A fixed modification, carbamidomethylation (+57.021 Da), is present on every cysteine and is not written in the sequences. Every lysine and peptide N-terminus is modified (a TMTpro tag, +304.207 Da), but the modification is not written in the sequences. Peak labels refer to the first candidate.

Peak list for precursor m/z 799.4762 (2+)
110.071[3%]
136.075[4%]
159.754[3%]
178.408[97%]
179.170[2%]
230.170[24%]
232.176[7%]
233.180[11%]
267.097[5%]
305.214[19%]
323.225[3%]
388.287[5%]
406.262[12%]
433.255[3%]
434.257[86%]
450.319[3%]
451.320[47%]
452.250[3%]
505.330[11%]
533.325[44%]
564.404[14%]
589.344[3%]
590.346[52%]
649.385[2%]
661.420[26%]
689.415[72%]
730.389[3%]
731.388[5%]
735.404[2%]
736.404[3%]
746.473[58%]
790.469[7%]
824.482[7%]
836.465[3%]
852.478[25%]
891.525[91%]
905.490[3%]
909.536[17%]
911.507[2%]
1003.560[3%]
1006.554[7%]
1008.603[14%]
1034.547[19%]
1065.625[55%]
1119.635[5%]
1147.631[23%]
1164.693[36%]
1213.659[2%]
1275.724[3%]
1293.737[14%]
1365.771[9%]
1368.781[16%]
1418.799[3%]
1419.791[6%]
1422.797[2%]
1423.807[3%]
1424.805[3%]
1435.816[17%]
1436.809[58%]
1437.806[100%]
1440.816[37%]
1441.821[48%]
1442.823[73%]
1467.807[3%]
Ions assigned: y1 +K 451.320 | y2 +L 564.404 | y4 +E(-18.01)A 746.473 | y5 +Y 909.536 | y6 +V 1008.603 | y7 +G 1065.625 | y8 +V 1164.693 | b1 +E 434.257 | b2 +V 533.325 | b3 +G 590.346 | b4 +V 689.415 | b5 +Y 852.478 | b7 +E(-18.01)A 1034.547 | b8 +L 1147.631 | y5-H2O 891.525 | a1 406.262 | a2 505.330 | a4 661.420 | a5 824.482 | a7 1006.554 | a8 1119.635 | p-H2O++ 790.469 | immonium Y 136.075 | tag ion 305.214
Match: EVGVYE(-18.01)ALK - high, 90%
Modified residues: dehydration on E6 | Theoretical neutral mass: 1596.9372 Da | Mass error: +0.4 ppm | Explained intensity: 56% | Bonds covered: 7 of 8 | Protein match: Malate dehydrogenase, cytoplasmic (MDH1, P40925) | Residues: 206-214 | Taxon: Homo sapiens | Order taken from the database: E6-A7

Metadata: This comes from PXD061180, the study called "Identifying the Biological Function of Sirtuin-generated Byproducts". The specimen is from Homo sapiens. Sample details: strain: HCT116; material: cell lysate; extract: soluble fraction after 48-58 °C heat gradient; multiplexed treatments: water control, O-acetyl-ADP-ribose, ADP-ribose, nicotinamide, NAD, AMP (1 mM each). Proteolysis was carried out with trypsin. Instrument used: Orbitrap Fusion Lumos. Fragmentation used: HCD.